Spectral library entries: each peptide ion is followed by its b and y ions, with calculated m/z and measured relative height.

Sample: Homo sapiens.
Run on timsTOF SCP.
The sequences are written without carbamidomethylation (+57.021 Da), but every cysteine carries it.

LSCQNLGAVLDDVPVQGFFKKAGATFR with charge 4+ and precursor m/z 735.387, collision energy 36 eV
201.123/372 b2;
322.187/346 y2;
361.154/680 b3;
489.213/641 b4;
513.298/987 y9²⁺;
551.294/346 y5;
586.832/603 y10²⁺;
603.255/628 b5;
615.343/551 y11²⁺;
622.331/359 y6;
679.372/539 y12²⁺;
716.340/244 b6;
728.907/628 y13²⁺;
750.426/590 y7;
773.361/641 b7;
777.433/820 y14²⁺;
844.398/744 b8;
878.521/295 y8;
941.994/1000 y17²⁺;
943.467/654 b9;
998.536/680 y18²⁺;
1025.589/256 y9;
1286.604/859 b12

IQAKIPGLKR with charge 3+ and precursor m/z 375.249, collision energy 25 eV
285.690/967 y5²⁺;
303.214/527 y2;
313.187/583 b3;
406.279/956 y7²⁺;
416.298/879 y3;
441.282/417 b4;
473.319/923 y4;
554.366/1000 b5;
570.372/319 y5;
683.456/231 y6;
811.551/363 y7

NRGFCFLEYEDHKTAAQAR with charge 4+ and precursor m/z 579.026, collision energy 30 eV
246.156/208 y2;
271.151/133 b2;
318.140/294 b5²⁺;
328.173/344 b3;
373.219/105 y7²⁺;
374.215/100 y3;
391.674/185 b6²⁺;
441.749/366 y8²⁺;
445.252/192 y4;
448.216/107 b7²⁺;
475.241/610 b4;
499.262/176 y9²⁺;
516.289/274 y5;
563.784/162 y10²⁺;
594.269/109 b9²⁺;
617.337/637 y6;
635.272/1000 b5;
645.315/541 y11²⁺;
709.837/365 y12²⁺;
745.432/283 y7;
766.379/251 y13²⁺;
782.340/345 b6;
839.913/139 y14²⁺;
882.490/101 y8;
895.424/103 b7;
899.404/135 b14²⁺;
997.517/93 y9;
1024.467/46 b8;
1126.560/60 y10

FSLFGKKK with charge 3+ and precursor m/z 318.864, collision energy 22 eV
275.208/480 y2;
304.200/573 y5²⁺;
403.303/520 y3;
404.258/907 y7²⁺;
460.324/1000 y4;
607.393/560 y5

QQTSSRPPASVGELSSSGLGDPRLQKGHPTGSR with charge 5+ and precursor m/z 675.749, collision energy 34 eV
319.172/528 y3;
420.220/471 y4;
517.273/634 y5;
663.326/431 b13²⁺;
667.376/1000 y12²⁺;
753.400/561 y14²⁺;
838.453/561 y16²⁺;
967.507/406 y9;
1080.591/276 y10;
1139.580/455 b11

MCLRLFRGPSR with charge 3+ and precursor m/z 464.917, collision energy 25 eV
292.078/862 b2;
359.204/851 y3;
360.201/521 y6²⁺;
416.225/532 y4;
416.743/1000 y7²⁺;
517.773/596 b8²⁺;
561.264/351 b4;
609.815/245 b10²⁺;
674.348/415 b5;
832.479/776 y7

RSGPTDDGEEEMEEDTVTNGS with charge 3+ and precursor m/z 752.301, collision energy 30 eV
277.114/412 y3;
301.162/250 b3;
365.162/567 b7²⁺;
378.162/567 y4;
398.215/318 b4;
458.194/432 b9²⁺;
477.230/284 y5;
499.262/500 b5;
522.715/521 b10²⁺;
587.236/1000 b11²⁺;
614.289/392 b6;
652.757/865 b12²⁺;
693.305/176 y7;
717.278/291 b13²⁺;
729.316/304 b7;
781.799/419 b14²⁺;
786.338/567 b8;
822.348/291 y8;
839.313/635 b15²⁺;
889.836/534 b16²⁺;
915.380/74 b9;
939.371/331 b17²⁺;
951.390/324 y9;
989.895/547 b18²⁺;
1044.423/338 b10;
1075.427/338 b20²⁺;
1082.431/68 y10;
1173.465/74 b11;
1304.506/61 b12

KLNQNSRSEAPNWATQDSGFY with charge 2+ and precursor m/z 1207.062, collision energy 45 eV
484.288/190 b4;
598.331/948 b5;
685.363/741 b6;
716.289/793 y6;
817.336/1000 y7;
841.464/672 b7;
888.373/914 y8;
928.496/828 b8;
1057.538/155 b9;
1285.548/689 y11

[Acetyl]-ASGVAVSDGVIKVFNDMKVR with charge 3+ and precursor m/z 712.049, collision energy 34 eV
258.108/726 b3;
357.177/694 b4;
428.214/446 b5;
527.282/236 b6;
533.323/478 y4;
563.809/242 b12²⁺;
568.816/465 y9²⁺;
614.314/287 b7;
648.350/497 y5;
703.403/682 y12²⁺;
729.341/529 b8;
760.916/395 y13²⁺;
762.393/427 y6;
804.432/930 y14²⁺;
853.967/471 y15²⁺;
889.485/1000 y16²⁺;
909.461/535 y7;
939.019/395 y17²⁺;
1008.530/312 y8;
1136.625/312 y9